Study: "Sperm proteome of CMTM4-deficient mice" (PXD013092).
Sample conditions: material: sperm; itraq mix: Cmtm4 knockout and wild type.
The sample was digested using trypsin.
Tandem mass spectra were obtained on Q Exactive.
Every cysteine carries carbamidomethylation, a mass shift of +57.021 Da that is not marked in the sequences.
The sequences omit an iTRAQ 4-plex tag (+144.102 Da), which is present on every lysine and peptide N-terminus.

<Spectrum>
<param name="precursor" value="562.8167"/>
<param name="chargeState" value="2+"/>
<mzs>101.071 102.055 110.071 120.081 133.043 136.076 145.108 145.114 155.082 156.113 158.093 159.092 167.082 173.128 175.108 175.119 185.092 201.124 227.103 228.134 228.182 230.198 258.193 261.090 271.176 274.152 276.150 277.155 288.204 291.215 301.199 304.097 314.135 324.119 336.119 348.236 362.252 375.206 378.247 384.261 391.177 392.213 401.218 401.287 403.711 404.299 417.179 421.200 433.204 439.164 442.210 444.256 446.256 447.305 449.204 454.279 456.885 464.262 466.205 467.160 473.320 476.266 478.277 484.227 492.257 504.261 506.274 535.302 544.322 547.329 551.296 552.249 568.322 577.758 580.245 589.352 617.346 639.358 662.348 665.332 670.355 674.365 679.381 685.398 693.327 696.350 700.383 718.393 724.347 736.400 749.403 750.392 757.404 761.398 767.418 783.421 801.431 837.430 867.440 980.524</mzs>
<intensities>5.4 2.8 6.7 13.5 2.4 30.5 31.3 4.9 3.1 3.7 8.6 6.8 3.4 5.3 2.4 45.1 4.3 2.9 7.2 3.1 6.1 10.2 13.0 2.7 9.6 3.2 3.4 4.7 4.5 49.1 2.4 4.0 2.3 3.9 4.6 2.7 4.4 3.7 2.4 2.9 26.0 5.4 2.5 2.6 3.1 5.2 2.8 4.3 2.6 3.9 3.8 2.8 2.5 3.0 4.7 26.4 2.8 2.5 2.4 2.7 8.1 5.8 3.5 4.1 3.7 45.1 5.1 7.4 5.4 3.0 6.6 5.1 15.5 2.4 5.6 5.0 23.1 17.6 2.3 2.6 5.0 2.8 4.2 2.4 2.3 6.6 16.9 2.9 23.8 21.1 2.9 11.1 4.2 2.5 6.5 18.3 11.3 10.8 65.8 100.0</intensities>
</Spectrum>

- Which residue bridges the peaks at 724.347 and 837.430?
  Delta = 113.083; match: leucine or isoleucine (L/I) (residue mass 113.084).

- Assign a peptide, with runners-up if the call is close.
  1. LMGDYLLR [very strong, 99%]

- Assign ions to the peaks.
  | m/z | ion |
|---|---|
| 867.44 | y7 |
| 175.12 | y1 |
| 145.11 | tag ion |
| 136.08 | Imm-Y |
| 724.35 | b5 |
| 736.40 | y6 |
| 258.19 | b1 |
| 837.43 | b6 |
| 230.20 | a1 |
| 271.18 | y2-NH3 |
| 158.09 | y1-NH3 |
| 696.35 | a5 |
| 449.20 | int(GDYL) |
| 336.12 | int(GDY) |
| 288.20 | y2 |
| 679.38 | y5 |
| 304.10 | int(MGD) |
| 547.33 | y4-NH3 |
| 718.39 | y6-H2O |
| 384.26 | y3-NH3 |
| 467.16 | int(MGDY) |
| 401.29 | y3 |
| 446.26 | b3 |
| 662.35 | y5-NH3 |

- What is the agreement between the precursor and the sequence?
  The expected m/z is 562.8164, making the error +0.6 ppm.